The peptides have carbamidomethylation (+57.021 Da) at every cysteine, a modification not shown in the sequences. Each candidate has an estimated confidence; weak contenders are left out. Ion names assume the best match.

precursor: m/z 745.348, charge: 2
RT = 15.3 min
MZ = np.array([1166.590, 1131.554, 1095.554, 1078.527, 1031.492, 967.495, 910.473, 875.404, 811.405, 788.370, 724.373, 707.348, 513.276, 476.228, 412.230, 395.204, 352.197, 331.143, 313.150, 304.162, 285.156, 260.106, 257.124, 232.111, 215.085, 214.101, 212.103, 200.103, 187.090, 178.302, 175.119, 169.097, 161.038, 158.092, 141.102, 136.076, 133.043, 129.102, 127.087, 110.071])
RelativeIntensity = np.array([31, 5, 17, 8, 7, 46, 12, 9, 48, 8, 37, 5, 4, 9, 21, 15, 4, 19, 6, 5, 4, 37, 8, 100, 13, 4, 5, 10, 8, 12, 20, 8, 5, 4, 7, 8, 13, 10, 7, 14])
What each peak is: 175.119 [y1 +R]; 476.228 [y4 +PGM(ox)]; 788.370 [y7 +PNT]; 875.404 [y8 +S]; 1031.492 [y10 +GV]; 260.106 [b2 +CV]; 331.143 [b3 +A]; 158.092 [y1-NH3]; 412.230 [y4-CH4SO]; 513.276 [y5-CH4SO]; 724.373 [y7-CH4SO]; 811.405 [y8-CH4SO]; 910.473 [y9-CH4SO]; 967.495 [y10-CH4SO]; 1095.554 [y11-CH4SO]; 1166.590 [y12-CH4SO]; 133.043 [a1]; 232.111 [a2]; 257.124 [int AQG]; 285.156 [int QGV]; 313.150 [int PNT]
Leading candidate: CVAQGVSPNTPGM(ox)R [80%] or CVAQGVSPNTP(ox)GMR [15%]
Localization is not certain.
From protein: Basement membrane-specific heparan sulfate proteoglycan core protein-like (O3P69_003489, A0AAW0UHW4) | Organism: Scylla paramamosain | Neutral mass: 1488.681 Da

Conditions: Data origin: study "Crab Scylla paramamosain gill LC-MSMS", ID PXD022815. Derived from Scylla paramamosain. The enzyme used for digestion was trypsin. Fragmentation was carried out by HCD, with Orbitrap Fusion Lumos as the instrument.